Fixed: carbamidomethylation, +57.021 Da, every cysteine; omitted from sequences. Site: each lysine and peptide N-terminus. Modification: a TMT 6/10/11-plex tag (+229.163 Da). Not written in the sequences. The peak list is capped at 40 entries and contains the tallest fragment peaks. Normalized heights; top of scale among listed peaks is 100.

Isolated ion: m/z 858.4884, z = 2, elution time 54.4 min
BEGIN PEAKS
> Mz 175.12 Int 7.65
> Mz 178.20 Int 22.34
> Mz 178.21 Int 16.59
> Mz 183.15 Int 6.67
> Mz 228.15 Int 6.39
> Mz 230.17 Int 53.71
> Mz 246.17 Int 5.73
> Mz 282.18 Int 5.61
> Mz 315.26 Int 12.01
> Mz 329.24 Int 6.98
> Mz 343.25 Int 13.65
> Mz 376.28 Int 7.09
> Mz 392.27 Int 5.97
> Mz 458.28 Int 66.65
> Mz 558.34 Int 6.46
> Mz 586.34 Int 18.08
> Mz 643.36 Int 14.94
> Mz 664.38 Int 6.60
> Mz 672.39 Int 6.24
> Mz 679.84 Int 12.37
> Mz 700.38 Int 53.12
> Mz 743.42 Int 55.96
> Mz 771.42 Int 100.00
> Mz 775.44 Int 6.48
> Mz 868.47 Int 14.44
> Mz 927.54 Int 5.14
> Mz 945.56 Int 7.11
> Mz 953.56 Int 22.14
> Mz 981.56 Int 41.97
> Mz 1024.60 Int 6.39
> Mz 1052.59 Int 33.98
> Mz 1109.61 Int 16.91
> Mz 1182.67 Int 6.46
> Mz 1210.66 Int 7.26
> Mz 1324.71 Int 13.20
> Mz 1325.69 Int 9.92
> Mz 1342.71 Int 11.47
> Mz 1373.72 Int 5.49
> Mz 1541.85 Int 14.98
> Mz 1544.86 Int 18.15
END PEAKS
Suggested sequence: unidentified

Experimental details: Species of origin: Mus musculus. Recorded for this sample: run type: fraction series; material: liver; genotype: Hlcs floxed; time: 24 h fasted; tmt mix: eGFP-injected control and iCre-injected Hlcs liver knockout; fraction: 16. For digestion, trypsin was used. Instrument: Orbitrap Fusion Lumos; fragmentation: HCD.